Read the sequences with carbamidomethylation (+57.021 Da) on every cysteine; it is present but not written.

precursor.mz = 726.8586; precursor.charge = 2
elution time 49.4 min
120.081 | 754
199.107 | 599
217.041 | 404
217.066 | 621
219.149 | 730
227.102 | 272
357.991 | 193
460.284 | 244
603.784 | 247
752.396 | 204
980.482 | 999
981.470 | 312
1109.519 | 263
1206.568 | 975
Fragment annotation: 460.284 y4 | 752.396 y6 +YE | 980.482 y8 +NN | 1109.519 y9 +E | 1206.568 y10 +P | 603.784 y10²⁺ | 219.149 a2 | 199.107 int(PE-CO) | 227.102 int(PE) | 120.081 Imm-F
Candidate: FVPENNYETAIR [highly likely]
Chemical formula: C65H97N17O21
Theoretical neutral mass: 1451.7045 Da
Precursor mass error: -1.3 ppm
Explained intensity: 78%
Bond coverage: 5 of 11
Observed mass: 1451.703 Da
Order taken from the database: F1-V2, Y7-E8, T9-R12

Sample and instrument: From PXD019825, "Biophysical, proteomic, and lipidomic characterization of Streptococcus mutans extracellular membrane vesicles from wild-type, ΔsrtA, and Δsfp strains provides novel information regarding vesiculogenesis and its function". Organism of origin: Streptococcus mutans serotype C. Recorded for this sample: material: cytoplasmic membrane; medium: Terleckyj defined medium; genotype: sfp deletion. The enzyme used for digestion was trypsin. Spectra were acquired on Q Exactive HF.